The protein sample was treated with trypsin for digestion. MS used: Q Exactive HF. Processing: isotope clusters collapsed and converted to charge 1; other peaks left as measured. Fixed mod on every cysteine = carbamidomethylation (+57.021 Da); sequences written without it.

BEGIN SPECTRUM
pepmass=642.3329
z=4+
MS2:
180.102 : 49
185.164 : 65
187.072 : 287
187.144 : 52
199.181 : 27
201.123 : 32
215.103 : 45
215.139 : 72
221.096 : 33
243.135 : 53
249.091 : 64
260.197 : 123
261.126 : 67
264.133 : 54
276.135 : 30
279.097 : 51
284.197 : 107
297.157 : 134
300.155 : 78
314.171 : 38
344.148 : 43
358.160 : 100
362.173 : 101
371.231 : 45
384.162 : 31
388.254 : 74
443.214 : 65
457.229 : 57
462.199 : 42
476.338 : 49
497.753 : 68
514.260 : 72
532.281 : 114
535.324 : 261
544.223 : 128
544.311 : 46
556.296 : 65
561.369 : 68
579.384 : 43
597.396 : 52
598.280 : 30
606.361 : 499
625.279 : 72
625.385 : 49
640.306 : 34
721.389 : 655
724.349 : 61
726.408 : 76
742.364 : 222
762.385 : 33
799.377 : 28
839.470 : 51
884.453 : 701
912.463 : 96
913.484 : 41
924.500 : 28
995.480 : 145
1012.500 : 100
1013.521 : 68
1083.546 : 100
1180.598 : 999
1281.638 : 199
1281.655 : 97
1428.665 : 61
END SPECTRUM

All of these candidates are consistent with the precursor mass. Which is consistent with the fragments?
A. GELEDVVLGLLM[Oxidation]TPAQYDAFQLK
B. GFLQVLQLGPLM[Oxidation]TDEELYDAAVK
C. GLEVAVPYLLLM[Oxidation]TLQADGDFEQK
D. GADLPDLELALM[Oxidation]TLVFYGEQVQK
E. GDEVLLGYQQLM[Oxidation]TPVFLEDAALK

A
Matched b and y ions stand at 16 for A, 1 for B, 2 for C, 0 for D and 2 for E.

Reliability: 99%
Identified fragments:
187.072  b2
215.103  internal DV
215.139  internal EL-CO
221.096  internal M[Oxidation]T-CO
243.135  internal EL
249.091  internal M[Oxidation]T
260.197  y2
261.126  internal LM[Oxidation]
276.135  internal FQ
279.097  internal YD
284.197  internal LGL
297.157  internal PAQ
300.155  b3
314.171  internal DVV
344.148  internal EDV
358.160  internal LED
362.173  internal LM[Oxidation]T
371.231  y3-NH3
388.254  y3
443.214  internal EDVV
457.229  internal LEDV
462.199  internal DAFQ
497.753  y8-H2O 2+
535.324  y4
544.223  b5
606.361  y5
625.279  b6-H2O
721.389  y6
724.349  b7-H2O
742.364  b7
762.385  y13-H2O 2+
884.453  y7
912.463  b9
995.480  y8-NH3
1012.500  y8
1083.546  y9
1180.598  y10
1281.655  y11
1428.665  y12